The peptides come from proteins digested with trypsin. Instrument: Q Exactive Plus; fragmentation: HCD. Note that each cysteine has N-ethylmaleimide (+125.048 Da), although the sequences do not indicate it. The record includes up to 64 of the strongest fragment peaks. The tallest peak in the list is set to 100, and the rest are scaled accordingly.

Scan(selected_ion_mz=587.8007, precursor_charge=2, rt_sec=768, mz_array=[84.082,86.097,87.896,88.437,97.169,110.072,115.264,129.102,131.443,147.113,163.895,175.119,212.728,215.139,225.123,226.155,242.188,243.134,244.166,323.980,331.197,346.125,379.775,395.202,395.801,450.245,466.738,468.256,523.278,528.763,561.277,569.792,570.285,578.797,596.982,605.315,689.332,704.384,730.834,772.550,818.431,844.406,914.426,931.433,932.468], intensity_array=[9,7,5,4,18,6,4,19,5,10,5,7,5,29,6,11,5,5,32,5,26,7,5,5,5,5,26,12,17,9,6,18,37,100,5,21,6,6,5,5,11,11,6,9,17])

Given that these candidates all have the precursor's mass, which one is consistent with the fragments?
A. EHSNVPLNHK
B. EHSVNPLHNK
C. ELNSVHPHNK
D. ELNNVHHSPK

ELNNVHHSPK, candidate D.

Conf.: 99%
Marked peaks:
578.797 → parent-H2O++
570.285 → b5
244.166 → y2
215.139 → a2
466.738 → y8++
331.197 → y3
605.315 → y5
129.102 → y1-H2O
523.278 → y9++
932.468 → y8
468.256 → y4
818.431 → y7
226.155 → y2-H2O
844.406 → b7
147.113 → y1
931.433 → b8
84.082 → Imm-K-NH3
86.097 → Imm-L/I
689.332 → b6-H2O
110.072 → Imm-H
225.123 → b2-H2O
704.384 → y6
450.245 → y4-H2O
243.134 → b2